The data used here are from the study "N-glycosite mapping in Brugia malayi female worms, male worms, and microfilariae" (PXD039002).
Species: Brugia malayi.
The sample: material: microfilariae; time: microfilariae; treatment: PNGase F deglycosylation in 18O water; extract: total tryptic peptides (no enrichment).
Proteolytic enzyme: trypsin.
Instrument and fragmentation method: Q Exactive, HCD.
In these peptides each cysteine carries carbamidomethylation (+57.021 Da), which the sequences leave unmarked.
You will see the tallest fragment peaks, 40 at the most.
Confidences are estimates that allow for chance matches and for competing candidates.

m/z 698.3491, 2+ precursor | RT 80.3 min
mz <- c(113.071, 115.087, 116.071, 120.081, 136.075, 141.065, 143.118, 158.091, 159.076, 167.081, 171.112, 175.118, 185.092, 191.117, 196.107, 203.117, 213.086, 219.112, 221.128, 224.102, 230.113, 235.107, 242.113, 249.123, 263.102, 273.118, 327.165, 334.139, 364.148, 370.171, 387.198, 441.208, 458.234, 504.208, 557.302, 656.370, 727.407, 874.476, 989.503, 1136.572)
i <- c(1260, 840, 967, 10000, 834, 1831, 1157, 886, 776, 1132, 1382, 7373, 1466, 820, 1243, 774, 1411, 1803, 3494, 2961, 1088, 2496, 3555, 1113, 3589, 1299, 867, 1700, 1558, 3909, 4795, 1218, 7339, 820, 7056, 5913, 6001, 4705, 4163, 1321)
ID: GTTFDFAVVAPDR
Conf.: confident
Close rivals: none in contention
Mods: none | Calculated monoisotopic mass: 1394.6830 Da | Bonds covered: 10 of 12 | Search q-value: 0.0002 | Protein: 18 kDa Sin3-associated polypeptide (Bm2247, A0A0J9XV36) | Protein positions: 81-93 | Taxon: Brugia malayi | Residues whose order the peaks leave open: G1-T2, P11-D12
Assignments: 120.081 is imm. F, 141.065 is b2-H2O, 143.118 is int AV-CO, 158.091 is y1-NH3, 159.076 is b2, 171.112 is int AV, 175.118 is y1, 185.092 is int PD-CO, 191.117 is int FA-CO, 213.086 is int PD, 219.112 is int FA, 221.128 is int TF-CO, 235.107 is int FD-CO, 242.113 is b3-H2O, 249.123 is int TF, 263.102 is int FD, 273.118 is y2-NH3, 334.139 is int DFA, 364.148 is int TFD, 370.171 is y3-NH3, 387.198 is y3, 441.208 is y4-NH3, 458.234 is y4, 504.208 is b5-H2O, 557.302 is y5, 656.370 is y6, 727.407 is y7, 874.476 is y8, 989.503 is y9, 1136.572 is y10